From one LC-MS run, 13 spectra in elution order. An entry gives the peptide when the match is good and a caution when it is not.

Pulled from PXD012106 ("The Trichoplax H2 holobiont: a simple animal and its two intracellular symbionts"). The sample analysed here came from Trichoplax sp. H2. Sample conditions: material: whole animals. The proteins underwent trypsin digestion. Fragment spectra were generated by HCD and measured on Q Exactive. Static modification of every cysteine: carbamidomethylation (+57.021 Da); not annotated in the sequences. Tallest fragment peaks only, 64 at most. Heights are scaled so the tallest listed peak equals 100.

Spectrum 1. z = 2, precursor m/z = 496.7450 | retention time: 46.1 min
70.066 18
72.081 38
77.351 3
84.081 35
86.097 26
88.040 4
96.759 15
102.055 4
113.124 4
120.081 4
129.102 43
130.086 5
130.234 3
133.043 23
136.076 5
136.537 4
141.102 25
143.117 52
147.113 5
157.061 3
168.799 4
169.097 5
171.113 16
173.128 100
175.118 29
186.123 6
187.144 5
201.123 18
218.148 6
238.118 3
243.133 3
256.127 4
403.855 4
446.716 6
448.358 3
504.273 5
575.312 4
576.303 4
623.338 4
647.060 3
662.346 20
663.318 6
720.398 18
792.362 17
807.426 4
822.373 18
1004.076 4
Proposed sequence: AVCSAEVTR
Assignment confidence: 0.85
Bond coverage: 5 of 8
Annotation: [(175.118, "y1"), (504.273, "y4"), (575.312, "y5"), (662.346, "y6"), (822.373, "y7"), (171.113, "b2"), (143.117, "a2"), (72.081, "immonium V"), (102.055, "immonium E"), (133.043, "immonium C(cam)")]

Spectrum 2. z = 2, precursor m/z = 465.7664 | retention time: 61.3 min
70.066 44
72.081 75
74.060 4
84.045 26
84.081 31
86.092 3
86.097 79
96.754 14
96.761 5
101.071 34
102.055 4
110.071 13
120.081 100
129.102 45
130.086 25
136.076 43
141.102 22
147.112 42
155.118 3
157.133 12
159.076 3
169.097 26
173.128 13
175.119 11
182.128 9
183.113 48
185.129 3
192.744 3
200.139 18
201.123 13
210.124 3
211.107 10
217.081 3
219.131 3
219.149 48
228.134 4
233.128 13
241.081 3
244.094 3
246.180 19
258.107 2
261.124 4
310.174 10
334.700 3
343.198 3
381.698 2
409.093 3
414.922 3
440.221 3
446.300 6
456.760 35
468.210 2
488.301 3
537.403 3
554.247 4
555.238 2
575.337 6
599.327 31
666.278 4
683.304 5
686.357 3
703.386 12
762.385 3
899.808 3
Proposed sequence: QVQESLVK
Assignment confidence: 0.80
Annotation: [(147.112, "y1"), (246.180, "y2"), (446.300, "y4"), (575.337, "y5"), (228.134, "b2"), (129.102, "y1-H2O"), (130.086, "y1-NH3"), (343.198, "y6-H2O^2+"), (210.124, "b2-H2O"), (211.107, "b2-NH3"), (468.210, "b4-NH3"), (555.238, "b5-NH3"), (101.071, "a1"), (200.139, "a2"), (456.760, "precursor-H2O^2+"), (72.081, "immonium V"), (84.045, "immonium E-H2O"), (84.081, "immonium K-NH3"), (86.097, "immonium L/I"), (102.055, "immonium E")]

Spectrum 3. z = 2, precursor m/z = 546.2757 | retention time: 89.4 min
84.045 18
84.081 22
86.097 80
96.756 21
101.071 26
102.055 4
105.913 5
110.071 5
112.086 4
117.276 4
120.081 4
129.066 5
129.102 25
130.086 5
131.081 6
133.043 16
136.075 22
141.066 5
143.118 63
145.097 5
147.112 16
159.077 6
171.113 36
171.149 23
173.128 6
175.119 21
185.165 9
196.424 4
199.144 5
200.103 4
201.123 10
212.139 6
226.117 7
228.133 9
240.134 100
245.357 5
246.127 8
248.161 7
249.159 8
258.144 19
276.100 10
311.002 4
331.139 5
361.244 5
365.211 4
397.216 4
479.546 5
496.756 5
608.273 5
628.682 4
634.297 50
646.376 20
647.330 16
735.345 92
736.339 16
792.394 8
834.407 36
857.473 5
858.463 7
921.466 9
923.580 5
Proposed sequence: not identified

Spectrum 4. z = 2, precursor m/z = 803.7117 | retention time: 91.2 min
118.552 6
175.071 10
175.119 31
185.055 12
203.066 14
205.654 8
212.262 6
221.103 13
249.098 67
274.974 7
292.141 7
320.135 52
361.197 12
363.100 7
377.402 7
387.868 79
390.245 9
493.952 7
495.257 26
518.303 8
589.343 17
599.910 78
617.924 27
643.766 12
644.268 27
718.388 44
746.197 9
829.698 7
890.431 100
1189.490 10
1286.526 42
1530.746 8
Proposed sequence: unidentified

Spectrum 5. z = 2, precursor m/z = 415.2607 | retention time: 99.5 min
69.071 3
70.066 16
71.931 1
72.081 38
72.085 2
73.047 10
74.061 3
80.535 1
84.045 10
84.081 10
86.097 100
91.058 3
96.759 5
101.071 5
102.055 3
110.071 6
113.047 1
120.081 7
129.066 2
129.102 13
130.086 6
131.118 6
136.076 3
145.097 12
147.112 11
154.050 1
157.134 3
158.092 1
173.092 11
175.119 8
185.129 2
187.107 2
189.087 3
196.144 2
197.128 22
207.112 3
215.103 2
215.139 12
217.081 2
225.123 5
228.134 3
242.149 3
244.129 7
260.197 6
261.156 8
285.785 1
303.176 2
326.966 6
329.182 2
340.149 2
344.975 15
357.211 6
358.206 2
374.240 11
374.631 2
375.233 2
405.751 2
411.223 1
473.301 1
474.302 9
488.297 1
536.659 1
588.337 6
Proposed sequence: IQTINLK
Assignment confidence: 0.35
Annotation: [(147.112, "y1"), (260.197, "y2"), (374.240, "y3"), (242.149, "b2"), (129.102, "y1-H2O"), (130.086, "y1-NH3"), (357.211, "y3-NH3"), (225.123, "b2-NH3"), (329.182, "int. TIN"), (74.061, "immonium T"), (84.045, "immonium Q-NH3"), (84.081, "immonium K-NH3"), (86.097, "immonium L/I"), (101.071, "immonium Q")]

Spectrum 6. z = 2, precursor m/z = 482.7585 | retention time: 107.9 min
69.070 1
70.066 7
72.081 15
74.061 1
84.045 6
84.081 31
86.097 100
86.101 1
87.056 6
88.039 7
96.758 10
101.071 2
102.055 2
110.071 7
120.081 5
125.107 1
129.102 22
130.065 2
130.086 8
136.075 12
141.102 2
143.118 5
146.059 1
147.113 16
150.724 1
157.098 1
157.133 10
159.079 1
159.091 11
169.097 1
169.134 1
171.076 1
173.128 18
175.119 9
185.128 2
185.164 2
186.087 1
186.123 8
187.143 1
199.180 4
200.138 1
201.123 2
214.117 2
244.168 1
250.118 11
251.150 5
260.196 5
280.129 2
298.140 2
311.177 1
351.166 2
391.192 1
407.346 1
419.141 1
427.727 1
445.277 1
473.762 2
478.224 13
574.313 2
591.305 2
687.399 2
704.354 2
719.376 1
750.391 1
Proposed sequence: NYIENAIK
Assignment confidence: 0.65
Annotation: [(147.113, "y1"), (260.196, "y2"), (445.277, "y4"), (574.313, "y5"), (687.399, "y6"), (391.192, "b3"), (129.102, "y1-H2O"), (130.086, "y1-NH3"), (87.056, "a1"), (250.118, "a2"), (473.762, "precursor-H2O^2+"), (157.133, "int. AI-CO"), (185.128, "int. AI"), (186.087, "int. NA"), (84.045, "immonium E-H2O"), (84.081, "immonium K-NH3"), (86.097, "immonium L/I"), (102.055, "immonium E"), (136.075, "immonium Y")]

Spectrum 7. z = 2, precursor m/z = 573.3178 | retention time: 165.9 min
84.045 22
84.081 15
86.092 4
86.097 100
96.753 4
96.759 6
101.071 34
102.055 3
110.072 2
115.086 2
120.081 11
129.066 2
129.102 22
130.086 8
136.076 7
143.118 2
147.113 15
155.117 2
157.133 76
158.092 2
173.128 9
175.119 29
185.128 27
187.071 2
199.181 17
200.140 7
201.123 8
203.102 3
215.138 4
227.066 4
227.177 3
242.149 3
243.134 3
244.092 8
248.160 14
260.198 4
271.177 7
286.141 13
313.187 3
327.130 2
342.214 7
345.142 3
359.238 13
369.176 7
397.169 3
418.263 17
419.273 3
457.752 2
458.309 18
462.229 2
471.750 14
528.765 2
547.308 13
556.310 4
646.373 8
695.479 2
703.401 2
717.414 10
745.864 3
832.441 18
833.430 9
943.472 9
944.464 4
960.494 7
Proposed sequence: ALQDAVEGLTK as its M+1 isotope
Assignment confidence: 0.90
Bond coverage: 8 of 10
Annotation: [(147.113, "y1"), (248.160, "y2"), (418.263, "y4"), (547.308, "y5"), (646.373, "y6"), (717.414, "y7"), (832.441, "y8"), (960.494, "y9"), (185.128, "b2"), (313.187, "b3"), (129.102, "y1-H2O"), (130.086, "y1-NH3"), (943.472, "y9-NH3"), (471.750, "y9-H2O^2+"), (157.133, "a2"), (187.071, "int. DA"), (215.138, "int. LT"), (242.149, "int. LQ"), (244.092, "int. QD"), (286.141, "int. DAV"), (84.045, "immonium E-H2O"), (84.081, "immonium K-NH3"), (86.097, "immonium L/I"), (101.071, "immonium Q"), (102.055, "immonium E")]

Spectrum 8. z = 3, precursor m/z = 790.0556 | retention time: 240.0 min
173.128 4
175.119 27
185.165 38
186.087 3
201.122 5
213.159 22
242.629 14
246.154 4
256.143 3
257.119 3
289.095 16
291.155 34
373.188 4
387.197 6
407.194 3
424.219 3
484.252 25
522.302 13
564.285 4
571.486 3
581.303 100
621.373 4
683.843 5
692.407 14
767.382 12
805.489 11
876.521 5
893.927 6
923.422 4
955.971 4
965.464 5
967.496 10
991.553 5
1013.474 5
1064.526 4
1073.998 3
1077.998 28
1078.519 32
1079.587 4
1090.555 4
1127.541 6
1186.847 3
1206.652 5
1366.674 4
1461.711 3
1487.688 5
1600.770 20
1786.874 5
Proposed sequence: unidentified

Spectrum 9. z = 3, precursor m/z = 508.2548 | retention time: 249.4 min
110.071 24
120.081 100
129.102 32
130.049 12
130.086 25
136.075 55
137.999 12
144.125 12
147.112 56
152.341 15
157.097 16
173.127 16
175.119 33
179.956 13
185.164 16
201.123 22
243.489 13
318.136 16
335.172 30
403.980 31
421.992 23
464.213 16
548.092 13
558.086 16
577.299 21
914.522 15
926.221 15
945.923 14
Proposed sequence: unassigned

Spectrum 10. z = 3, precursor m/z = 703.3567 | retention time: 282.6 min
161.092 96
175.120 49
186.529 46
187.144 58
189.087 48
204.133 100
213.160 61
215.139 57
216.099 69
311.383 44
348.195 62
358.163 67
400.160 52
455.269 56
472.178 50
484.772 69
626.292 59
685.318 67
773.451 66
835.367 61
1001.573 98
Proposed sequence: unknown

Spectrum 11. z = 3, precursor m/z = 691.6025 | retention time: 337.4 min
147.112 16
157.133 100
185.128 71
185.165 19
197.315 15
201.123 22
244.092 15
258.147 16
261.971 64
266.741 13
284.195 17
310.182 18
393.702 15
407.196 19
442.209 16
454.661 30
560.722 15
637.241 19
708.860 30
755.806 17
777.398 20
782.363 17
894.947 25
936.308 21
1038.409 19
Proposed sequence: no peptide assigned

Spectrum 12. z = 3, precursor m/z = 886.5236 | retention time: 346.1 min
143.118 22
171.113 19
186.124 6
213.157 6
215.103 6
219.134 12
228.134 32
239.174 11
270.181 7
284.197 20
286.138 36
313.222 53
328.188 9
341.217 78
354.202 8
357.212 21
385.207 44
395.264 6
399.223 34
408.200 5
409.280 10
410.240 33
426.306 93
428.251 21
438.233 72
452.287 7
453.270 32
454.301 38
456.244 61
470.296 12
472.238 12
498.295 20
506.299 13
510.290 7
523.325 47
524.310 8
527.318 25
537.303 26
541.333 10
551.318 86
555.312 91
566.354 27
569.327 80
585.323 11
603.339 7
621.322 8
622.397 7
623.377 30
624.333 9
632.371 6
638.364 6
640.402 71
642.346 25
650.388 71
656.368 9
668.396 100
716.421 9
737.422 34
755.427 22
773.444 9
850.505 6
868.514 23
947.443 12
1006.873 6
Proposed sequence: INLDKIKPNRPRPRWNVTVVNK
Assignment confidence: 0.30
Annotation: [(773.444, "y7"), (228.134, "b2"), (341.217, "b3"), (456.244, "b4"), (755.427, "y7-H2O"), (438.233, "b4-H2O"), (453.270, "b8-NH3^2+"), (510.290, "b9-NH3^2+"), (313.222, "a3"), (428.251, "a4"), (357.212, "int. LDK"), (470.296, "int. LDKI")]

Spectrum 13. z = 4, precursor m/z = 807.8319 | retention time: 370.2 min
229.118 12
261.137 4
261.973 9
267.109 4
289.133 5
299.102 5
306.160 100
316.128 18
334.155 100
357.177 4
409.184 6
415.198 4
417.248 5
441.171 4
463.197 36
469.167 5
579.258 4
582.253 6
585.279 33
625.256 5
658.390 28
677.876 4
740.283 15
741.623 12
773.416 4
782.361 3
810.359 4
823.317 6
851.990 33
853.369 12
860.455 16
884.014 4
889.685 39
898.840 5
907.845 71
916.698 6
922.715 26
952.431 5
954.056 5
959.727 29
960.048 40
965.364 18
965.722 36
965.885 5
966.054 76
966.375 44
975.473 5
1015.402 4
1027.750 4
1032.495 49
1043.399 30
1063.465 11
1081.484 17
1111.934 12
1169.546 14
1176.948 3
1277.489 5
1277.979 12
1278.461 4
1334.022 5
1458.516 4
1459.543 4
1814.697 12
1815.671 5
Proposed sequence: none found